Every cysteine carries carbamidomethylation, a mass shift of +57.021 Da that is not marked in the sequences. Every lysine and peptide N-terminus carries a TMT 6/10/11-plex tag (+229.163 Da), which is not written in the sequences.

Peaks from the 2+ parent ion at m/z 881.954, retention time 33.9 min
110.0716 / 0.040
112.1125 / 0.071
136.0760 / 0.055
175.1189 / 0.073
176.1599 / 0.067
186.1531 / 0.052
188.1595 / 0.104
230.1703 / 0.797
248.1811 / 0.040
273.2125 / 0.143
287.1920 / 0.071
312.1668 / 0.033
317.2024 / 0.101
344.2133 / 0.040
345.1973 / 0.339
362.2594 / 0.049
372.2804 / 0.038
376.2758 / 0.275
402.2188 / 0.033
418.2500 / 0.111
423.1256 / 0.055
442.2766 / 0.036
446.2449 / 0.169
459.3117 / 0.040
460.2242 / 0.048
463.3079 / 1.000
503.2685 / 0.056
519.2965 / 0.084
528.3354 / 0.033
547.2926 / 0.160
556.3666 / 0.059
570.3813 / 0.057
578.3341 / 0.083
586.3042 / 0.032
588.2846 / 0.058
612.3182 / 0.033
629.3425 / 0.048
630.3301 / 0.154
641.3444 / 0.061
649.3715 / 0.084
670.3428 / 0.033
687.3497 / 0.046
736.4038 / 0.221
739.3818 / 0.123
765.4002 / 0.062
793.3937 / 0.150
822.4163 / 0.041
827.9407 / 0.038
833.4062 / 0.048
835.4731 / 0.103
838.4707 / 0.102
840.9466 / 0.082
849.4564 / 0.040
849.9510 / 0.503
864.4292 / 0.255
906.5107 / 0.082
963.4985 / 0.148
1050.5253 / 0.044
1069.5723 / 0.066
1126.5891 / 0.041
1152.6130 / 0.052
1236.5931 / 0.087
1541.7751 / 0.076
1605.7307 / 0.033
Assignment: DTTM(+15.99)YAVSADSK (prob. 0.99)
Modified residues: oxidation on M4 | Elemental formula: C69[13C]8H125N15[15N]2O27S | Matched intensity: 70% | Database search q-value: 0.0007 | Protein's organism: Mus musculus | Neutral mass: 1761.893 Da | Order taken from the database: none
Marked peaks: y1+ at 376.28, y2+ at 463.31, y3+ at 578.33, y4+ at 649.37, y5+ at 736.40, y6+ at 835.47, y7+ at 906.51, y8+ at 1069.57, b1+ at 345.20, b2+ at 446.24, b3+ at 547.29, y9-CH4SO+ at 1152.61, b4-CH4SO+ at 630.33, b5-CH4SO+ at 793.39, b6-CH4SO+ at 864.43, b7-CH4SO+ at 963.50, b8-CH4SO+ at 1050.53, b10-CH4SO+ at 1236.59, a1+ at 317.20, a2+ at 418.25, a3+ at 519.30, prec-CH4SO++ at 849.95, immonium Y at 136.08, whole tag at 230.17

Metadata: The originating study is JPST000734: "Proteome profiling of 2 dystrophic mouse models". Sample from Mus musculus. Protease: trypsin. Peptides were fragmented with HCD and the spectra were recorded on Q Exactive.